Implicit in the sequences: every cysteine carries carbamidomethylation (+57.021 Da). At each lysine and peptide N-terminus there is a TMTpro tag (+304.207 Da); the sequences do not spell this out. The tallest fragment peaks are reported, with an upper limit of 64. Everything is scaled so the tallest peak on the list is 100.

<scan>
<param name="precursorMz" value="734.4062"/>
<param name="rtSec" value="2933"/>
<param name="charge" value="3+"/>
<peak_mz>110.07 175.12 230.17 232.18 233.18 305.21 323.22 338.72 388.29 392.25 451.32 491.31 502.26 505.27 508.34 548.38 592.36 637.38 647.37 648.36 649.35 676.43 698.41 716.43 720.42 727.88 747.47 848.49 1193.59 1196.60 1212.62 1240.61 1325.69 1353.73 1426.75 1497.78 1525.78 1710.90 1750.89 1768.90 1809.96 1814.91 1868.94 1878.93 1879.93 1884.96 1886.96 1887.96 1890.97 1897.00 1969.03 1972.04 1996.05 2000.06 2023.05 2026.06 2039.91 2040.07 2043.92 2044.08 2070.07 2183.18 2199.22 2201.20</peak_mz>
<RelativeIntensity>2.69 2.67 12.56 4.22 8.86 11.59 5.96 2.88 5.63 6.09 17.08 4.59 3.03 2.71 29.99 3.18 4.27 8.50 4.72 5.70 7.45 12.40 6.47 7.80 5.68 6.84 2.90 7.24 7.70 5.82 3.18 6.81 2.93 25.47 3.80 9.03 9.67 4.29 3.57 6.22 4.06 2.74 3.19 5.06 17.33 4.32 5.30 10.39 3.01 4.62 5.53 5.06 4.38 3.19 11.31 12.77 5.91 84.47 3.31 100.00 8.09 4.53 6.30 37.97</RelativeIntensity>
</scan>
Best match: SVTQQPGSEITAPQK and a sodium ion in place of a proton (+21.982 Da), position not fixed by the fragments (0.90)
Measured neutral mass: 2200.197 Da
Annotated peaks: 305.21 = whole tag, 338.72 = y3++, 392.25 = b1, 451.32 = y1, 491.31 = b2, 592.36 = b3, 676.43 = y3, 720.42 = b4, 747.47 = y4, 848.49 = b5, 1212.62 = a9, 1240.61 = b9, 1353.73 = y10, 1497.78 = a12, 1525.78 = b12, 1710.90 = y13, 1750.89 = b14, 1809.96 = y14, 2201.20 = prec

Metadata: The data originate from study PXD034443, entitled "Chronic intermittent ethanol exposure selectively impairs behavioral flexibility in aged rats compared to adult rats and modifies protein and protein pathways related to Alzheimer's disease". organism=Rattus norvegicus. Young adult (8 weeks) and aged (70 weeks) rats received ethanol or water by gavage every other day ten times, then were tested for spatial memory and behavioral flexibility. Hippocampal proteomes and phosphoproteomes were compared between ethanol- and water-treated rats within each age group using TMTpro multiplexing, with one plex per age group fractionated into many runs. Experimental condition: material: hippocampus; time: aged (70 weeks old at start); tmt mix: ethanol gavage and water gavage rats; fraction: 24. The enzyme used for digestion was trypsin. Spectra were acquired on Q Exactive HF.